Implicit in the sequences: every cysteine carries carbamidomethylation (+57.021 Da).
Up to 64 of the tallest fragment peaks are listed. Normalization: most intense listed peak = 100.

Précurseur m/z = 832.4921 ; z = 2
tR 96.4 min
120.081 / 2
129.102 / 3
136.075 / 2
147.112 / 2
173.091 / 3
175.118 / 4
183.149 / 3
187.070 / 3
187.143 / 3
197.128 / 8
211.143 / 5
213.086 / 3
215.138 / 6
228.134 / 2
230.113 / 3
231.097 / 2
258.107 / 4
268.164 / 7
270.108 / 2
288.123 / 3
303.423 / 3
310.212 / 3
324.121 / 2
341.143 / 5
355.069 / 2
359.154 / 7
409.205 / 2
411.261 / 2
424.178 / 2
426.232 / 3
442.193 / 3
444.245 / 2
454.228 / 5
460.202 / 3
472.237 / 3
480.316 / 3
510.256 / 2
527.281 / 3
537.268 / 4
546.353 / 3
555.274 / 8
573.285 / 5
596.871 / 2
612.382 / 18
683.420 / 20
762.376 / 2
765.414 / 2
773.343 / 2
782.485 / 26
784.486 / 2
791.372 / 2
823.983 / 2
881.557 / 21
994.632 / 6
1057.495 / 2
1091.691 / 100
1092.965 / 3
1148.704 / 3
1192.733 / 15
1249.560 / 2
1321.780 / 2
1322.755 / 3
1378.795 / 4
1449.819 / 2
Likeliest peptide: LTAGETPIVVAPVAAVR
Probability: 0.99
Theoretical neutral mass: 1662.9669 Da
Cleavages seen: 11 of 16
Protein's organism: Bacillus atrophaeus
Fragment matches:
120.081 / 2 unknown
129.102 / 3 unknown
136.075 / 2 unknown
147.112 / 2 unknown
173.091 / 3 int. TA
175.118 / 4 y1
183.149 / 3 int. PI-28
187.070 / 3 int. GE
187.143 / 3 a2
197.128 / 8 b2-18
211.143 / 5 int. PI
213.086 / 3 int. ET-18
215.138 / 6 b2
228.134 / 2 unknown
230.113 / 3 int. TAG
231.097 / 2 int. ET
258.107 / 4 int. AGE
268.164 / 7 b3-18
270.108 / 2 unknown
288.123 / 3 unknown
303.423 / 3 unknown
310.212 / 3 int. PIV
324.121 / 2 unknown
341.143 / 5 unknown
355.069 / 2 unknown
359.154 / 7 int. TAGE
409.205 / 2 unknown
411.261 / 2 int. TPIV
424.178 / 2 unknown
426.232 / 3 unknown
442.193 / 3 unknown
444.245 / 2 a5
454.228 / 5 b5-18
460.202 / 3 unknown
472.237 / 3 b5
480.316 / 3 int. PIVVA
510.256 / 2 unknown
527.281 / 3 unknown
537.268 / 4 unknown
546.353 / 3 y11^2
555.274 / 8 b6-18
573.285 / 5 b6
596.871 / 2 y12^2
612.382 / 18 y6
683.420 / 20 y7
762.376 / 2 unknown
765.414 / 2 b8-18
773.343 / 2 unknown
782.485 / 26 y8
784.486 / 2 unknown
791.372 / 2 unknown
823.983 / 2 p-17^2
881.557 / 21 y9
994.632 / 6 y10
1057.495 / 2 unknown
1091.691 / 100 y11
1092.965 / 3 unknown
1148.704 / 3 unknown
1192.733 / 15 y12
1249.560 / 2 unknown
1321.780 / 2 y13
1322.755 / 3 unknown
1378.795 / 4 y14
1449.819 / 2 y15

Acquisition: Biological source: Bacillus atrophaeus ATCC 9372. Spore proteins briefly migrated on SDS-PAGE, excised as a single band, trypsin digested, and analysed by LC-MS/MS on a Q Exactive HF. Recorded for this sample: strain: ATCC 9372; material: spores; extract: SDS-PAGE single band, trypsin digest. The digesting enzyme was trypsin. Spectra from Q Exactive HF.